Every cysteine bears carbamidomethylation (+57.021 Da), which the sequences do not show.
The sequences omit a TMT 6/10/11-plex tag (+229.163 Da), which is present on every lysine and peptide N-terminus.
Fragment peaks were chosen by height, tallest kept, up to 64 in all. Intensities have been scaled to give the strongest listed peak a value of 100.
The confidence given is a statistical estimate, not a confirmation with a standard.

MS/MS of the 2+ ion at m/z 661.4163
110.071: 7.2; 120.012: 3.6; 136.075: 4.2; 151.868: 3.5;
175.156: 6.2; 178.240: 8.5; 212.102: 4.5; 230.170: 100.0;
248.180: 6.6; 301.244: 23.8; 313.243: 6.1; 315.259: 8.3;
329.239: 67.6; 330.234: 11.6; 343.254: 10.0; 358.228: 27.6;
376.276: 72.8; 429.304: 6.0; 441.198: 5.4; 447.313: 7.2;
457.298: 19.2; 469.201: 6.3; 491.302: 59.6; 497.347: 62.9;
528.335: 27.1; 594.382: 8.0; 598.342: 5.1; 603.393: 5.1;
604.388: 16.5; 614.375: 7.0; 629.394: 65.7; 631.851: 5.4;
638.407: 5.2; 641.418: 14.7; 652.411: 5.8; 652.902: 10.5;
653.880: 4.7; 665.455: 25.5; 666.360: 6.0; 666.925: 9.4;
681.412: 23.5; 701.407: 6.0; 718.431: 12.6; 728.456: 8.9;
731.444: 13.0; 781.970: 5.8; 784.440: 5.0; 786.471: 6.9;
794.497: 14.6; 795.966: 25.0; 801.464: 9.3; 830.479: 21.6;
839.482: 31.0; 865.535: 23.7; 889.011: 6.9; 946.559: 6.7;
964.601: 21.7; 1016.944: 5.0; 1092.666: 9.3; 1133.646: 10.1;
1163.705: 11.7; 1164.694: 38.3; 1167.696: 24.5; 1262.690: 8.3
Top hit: QVALSFAK - very high, 99%
PTMs: only the fixed ones
Elemental formula: C56[13C]8H106N12[15N]2O15
Error: +0.7 ppm
Share of listed intensity explained: 37%
Bonds covered: 7 of 7
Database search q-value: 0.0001
Source protein: L-2-hydroxyglutarate dehydrogenase, mitochondrial (L2HGDH, A0ABI7WK43)
Residues: 203-210
Species: Felis catus
Observed mass: 1320.818 Da
Stretches of unproven order: none
Annotated peaks:
| m/z | ion |
|---|---|
| 230.170 | tag ion |
| 376.276 | y1 |
| 358.228 | b1 |
| 528.335 | b3 |
| 865.535 | y6 |
| 681.412 | y4 |
| 964.601 | y7 |
| 457.298 | b2 |
| 641.418 | b4 |
| 794.497 | y5 |
| 330.234 | a1 |
| 652.902 | p-NH3 2+ |
| 728.456 | b5 |
| 594.382 | y3 |
| 447.313 | y2 |
| 946.559 | b7 |
| 429.304 | a2 |
| 652.411 | p-H2O 2+ |

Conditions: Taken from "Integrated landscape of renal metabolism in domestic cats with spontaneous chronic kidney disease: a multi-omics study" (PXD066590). The biological source of the sample is Felis catus. Sample conditions: material: kidney medulla. Proteins were proteolysed with trypsin. Tandem mass spectra were obtained on Orbitrap Fusion Lumos.